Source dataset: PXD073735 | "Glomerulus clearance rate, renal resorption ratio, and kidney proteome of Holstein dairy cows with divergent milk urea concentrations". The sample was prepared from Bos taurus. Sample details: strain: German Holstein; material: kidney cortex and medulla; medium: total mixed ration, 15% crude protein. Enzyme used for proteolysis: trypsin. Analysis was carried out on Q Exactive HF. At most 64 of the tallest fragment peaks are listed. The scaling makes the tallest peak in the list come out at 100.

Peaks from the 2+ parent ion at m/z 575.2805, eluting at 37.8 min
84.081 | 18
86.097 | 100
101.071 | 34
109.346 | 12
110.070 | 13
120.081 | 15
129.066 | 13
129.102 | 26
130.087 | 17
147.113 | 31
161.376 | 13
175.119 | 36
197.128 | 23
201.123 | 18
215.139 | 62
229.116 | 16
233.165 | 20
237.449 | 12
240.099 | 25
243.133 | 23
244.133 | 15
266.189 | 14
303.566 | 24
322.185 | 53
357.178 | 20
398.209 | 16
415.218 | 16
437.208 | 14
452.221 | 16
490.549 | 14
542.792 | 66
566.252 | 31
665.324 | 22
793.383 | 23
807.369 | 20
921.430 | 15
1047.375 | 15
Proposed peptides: {"LDQQVEDFR": "very high"}
Elemental formula: C49H76N14O18 | Calculated mass: 1148.5462 Da | Mass error: +0.2 ppm | Share of listed intensity explained: 45% | Protein's organism: Bos taurus | Neutral mass: 1148.546 Da | Order taken from the database: L1-D2
Peak annotations: Imm-L/I 86.10; y2 322.19; y1 175.12; Imm-Q 101.07; y4 566.25; y6 793.38; y5 665.32; b3 357.18; a2 201.12; b2 229.12; y7-H2O²⁺ 452.22; Imm-F 120.08; y7 921.43; y3 437.21